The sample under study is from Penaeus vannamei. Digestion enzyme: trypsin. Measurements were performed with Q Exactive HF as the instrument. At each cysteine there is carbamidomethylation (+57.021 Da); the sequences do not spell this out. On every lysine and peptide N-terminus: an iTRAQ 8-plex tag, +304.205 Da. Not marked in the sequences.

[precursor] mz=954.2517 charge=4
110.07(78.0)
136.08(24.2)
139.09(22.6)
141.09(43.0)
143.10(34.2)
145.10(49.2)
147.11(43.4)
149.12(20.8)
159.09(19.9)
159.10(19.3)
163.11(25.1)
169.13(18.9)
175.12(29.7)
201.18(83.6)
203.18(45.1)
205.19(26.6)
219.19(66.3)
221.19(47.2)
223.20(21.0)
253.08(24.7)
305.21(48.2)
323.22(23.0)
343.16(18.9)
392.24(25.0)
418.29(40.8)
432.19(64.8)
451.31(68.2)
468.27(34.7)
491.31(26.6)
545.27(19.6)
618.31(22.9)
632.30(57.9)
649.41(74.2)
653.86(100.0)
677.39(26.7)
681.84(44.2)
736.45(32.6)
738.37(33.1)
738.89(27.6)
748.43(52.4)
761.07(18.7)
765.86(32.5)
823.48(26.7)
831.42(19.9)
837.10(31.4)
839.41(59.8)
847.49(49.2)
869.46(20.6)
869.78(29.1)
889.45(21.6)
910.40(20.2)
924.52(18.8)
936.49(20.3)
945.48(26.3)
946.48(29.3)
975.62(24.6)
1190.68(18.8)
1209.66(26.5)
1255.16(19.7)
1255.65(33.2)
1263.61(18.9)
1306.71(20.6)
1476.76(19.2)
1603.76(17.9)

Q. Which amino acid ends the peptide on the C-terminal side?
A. K (lysine).

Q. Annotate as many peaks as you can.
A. y(1) +K 451.31, y(3) +PT 649.41, y(4) +S 736.45, y(5) +S 823.48, y(6) +T 924.52, y(9) +PTS 1209.66, y(10) +P 1306.71, y(10)^2 653.86, b(1) +S 392.24, b(2) +V 491.31, b(3) +W 677.39, b(4) +A 748.43, b(5) +V 847.49, b(8) +IET 1190.68, Imm-H 110.07, Imm-W 159.09, whole tag 305.21

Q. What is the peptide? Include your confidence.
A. SVWAVIETHSDFKGNNNPPTSTSSPTK
Reliability: 0.99

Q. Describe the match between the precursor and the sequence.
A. Taking 954.2598 as the calculated m/z, the error equals -8.5 ppm.

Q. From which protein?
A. VWFA domain-containing protein (C7M84_015310, A0A423SR26), residues 270 to 296.

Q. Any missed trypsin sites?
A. 1, after K13.

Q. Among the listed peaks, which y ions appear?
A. y1, y3, y4, y5, y6, y9 and y10.